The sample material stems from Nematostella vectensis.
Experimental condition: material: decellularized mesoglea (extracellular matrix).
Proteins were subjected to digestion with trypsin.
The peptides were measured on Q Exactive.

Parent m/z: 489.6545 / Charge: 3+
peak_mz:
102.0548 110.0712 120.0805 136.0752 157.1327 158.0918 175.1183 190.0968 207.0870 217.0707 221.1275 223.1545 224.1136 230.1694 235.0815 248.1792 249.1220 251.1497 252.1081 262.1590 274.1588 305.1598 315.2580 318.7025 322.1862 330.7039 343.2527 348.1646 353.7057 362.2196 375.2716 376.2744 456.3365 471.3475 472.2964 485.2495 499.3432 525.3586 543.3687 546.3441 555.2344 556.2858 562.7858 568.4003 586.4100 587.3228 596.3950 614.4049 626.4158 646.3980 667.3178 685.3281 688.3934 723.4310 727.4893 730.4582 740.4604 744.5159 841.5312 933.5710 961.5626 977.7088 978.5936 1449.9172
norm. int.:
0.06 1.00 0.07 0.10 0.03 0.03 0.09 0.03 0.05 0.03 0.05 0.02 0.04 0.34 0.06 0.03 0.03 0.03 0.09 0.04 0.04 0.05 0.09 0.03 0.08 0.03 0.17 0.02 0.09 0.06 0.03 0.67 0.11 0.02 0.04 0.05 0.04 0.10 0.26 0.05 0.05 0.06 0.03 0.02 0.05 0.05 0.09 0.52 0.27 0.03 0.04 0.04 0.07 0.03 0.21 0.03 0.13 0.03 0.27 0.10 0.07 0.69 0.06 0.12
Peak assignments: imm H at 110.0712, HL-CO internal at 223.1545, NH-CO internal at 224.1136, intact tag at 230.1694, HL internal at 251.1497, NH internal at 252.1081, a1 at 315.2580, b1 at 343.2527, y4-NH3²⁺ at 362.2196, y1 at 376.2744, b2 at 456.3365, y2-H2O at 471.3475, b3-H2O at 525.3586, b3 at 543.3687, b8²⁺ at 546.3441, a4 at 586.4100, b4-H2O at 596.3950, b4 at 614.4049, y3 at 626.4158, y4-NH3 at 723.4310, b5 at 727.4893, y4 at 740.4604, b6 at 841.5312, b7-NH3 at 961.5626, b7 at 978.5936
Potential peptides:
1) (+229.16)-ILSAINHLK(+229.16): high, 99%
PTMs: a TMT 6/10/11-plex tag on the N-terminus and a TMT 6/10/11-plex tag on K9
Precursor mass error: +2.1 ppm
Cleavages seen: 8 of 8
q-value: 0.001